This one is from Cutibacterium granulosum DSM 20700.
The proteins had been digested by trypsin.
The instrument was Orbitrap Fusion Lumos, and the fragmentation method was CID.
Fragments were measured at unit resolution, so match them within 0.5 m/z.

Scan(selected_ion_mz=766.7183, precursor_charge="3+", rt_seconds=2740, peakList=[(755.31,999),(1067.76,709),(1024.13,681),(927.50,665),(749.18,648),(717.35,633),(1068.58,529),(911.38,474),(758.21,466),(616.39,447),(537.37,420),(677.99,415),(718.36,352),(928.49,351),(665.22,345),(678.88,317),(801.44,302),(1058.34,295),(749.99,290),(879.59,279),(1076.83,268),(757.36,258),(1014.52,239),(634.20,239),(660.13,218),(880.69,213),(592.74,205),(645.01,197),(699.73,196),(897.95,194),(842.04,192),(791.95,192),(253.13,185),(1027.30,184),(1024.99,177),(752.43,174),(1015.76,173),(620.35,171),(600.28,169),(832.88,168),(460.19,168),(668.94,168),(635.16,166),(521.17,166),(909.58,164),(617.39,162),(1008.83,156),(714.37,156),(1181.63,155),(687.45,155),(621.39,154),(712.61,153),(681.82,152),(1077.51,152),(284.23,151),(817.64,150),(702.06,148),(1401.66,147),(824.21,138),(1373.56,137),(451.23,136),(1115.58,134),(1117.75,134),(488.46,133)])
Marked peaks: 284.23: b3, 537.37: y4, 616.39: b6 or b14++, 660.13: b15++, 749.18: y14++, 758.21: b17-H2O++, 801.44: b9, 817.64: b18++, 842.04: y17++, 879.59: y7, 1027.30: b21++, 1067.76: y9 or b22-H2O++, 1076.83: b22++, 1181.63: y11, 1401.66: b16-H2O
Candidate: ALVSNMGGASTQGGSTLTQQYVK
Confidence: 0.90
Other contenders: none found
PTMs: none | Elemental formula: C96H160N28O35S | Precursor error: +0.4 ppm | Explained intensity: 27% | Bond coverage: 10 of 22 | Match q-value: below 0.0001 | From protein: Penicillin-binding protein (Transglycosylase/transpeptidase) (H641_04971, U1FBF6) | Observed mass: 2297.133 Da